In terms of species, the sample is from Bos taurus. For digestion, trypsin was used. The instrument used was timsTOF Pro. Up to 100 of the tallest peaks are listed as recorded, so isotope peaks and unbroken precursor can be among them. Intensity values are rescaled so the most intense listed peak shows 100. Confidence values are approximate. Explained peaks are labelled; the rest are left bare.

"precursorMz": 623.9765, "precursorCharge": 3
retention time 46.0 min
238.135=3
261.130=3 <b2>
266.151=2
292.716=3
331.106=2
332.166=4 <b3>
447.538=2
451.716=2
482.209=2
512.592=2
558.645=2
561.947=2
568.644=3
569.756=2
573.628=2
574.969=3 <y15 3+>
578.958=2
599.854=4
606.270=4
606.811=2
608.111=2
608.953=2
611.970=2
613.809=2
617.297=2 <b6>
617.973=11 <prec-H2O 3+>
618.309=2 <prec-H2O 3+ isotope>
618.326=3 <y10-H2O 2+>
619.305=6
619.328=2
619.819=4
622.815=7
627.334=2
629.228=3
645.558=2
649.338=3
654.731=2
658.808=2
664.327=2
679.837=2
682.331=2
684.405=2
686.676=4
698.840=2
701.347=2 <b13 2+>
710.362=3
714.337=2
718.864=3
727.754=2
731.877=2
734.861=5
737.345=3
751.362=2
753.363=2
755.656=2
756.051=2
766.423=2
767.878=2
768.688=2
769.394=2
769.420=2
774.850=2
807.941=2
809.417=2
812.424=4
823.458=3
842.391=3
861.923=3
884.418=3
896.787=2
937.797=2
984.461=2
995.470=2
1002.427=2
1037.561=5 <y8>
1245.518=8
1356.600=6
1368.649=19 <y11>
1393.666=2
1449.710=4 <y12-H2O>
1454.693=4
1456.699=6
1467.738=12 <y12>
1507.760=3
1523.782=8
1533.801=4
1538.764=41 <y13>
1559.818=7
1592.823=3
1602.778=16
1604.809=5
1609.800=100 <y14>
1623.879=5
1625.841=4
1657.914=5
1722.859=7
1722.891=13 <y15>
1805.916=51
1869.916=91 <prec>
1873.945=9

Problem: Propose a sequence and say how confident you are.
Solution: M(ox)IAAVDTDSPREVFFR - high